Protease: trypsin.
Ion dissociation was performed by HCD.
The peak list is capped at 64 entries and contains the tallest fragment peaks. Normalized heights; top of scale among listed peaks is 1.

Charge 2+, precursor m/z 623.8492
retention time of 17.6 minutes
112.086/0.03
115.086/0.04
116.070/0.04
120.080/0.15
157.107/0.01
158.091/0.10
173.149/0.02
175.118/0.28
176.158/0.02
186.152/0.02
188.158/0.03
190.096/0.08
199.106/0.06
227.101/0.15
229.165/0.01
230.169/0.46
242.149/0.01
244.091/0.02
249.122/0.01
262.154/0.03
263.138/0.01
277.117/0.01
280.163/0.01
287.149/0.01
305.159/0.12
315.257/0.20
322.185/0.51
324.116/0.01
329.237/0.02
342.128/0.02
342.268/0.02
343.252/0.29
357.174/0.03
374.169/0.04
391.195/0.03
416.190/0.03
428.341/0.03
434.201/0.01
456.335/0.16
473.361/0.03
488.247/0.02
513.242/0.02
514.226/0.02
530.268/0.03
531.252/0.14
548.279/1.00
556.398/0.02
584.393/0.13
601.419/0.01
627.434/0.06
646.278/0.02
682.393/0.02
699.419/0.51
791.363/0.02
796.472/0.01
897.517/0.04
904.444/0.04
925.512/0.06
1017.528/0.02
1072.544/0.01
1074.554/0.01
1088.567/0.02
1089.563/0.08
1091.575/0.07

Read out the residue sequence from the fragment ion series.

With a charge of 2+, the precursor at m/z 623.8492 amounts to 1245.684 Da as a neutral molecule.

y ions: C-terminus first, starting mass water plus a proton (19.018):
y1 175.118: +156.100 = R
y2 322.185: +147.067 = F
y4 548.279: +226.094 = a gap that may be E + P (this step gives no order)
y6 791.363: +243.084 = a gap that may be D + Q, or E + N, or G + W (this step gives no order)
y7 904.444: +113.081 = L/I
What remains between the final y ion and the whole peptide (MH+)? 342.25 = L/I with the terminal +229.16

Stepping through the b ions from the N-terminus, beginning from a proton (1.007):
b1 343.252: +342.245 = L/I with the terminal +229.16
b2 456.335: +113.083 = L/I
b3 584.393: +128.058 = Q
b4 699.419: +115.026 = D
b5 796.472: +97.053 = P
b6 925.512: +129.040 = E
Final b -> MH+ less water: 303.17 = a gap that may be F + R (this step gives no order)

The spectrum is assigned to [+229.1629]-IIQDPEFR, calculated mass 1245.692 Da. The ladders do not distinguish L from I.

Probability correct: 0.99
Explained peaks: 548.279 y4, 699.419 b4, 322.185 y2, 230.169 cleaved tag, 343.252 b1, 175.118 y1, 315.257 a1, 456.335 b2, 120.080 immonium F, 227.101 internal-PE, 531.252 y4-NH3, 584.393 b3, 305.159 y2-NH3, 158.091 y1-NH3, 199.106 internal-PE-CO, 925.512 b6, 897.517 a6, 904.444 y7, 374.169 internal-PEF, 357.174 internal-IQD, 112.086 immonium R-NH3, 428.341 a2, 530.268 y4-H2O, 244.091 internal-QD, 682.393 b4-NH3, 556.398 a3, 646.278 y5-NH3, 342.128 internal-DPE, 791.363 y6, 324.116 internal-DPE-H2O, 242.149 internal-IQ, 434.201 y3-NH3, 277.117 internal-EF, 249.122 internal-EF-CO, 157.107 y1-H2O, 796.472 b5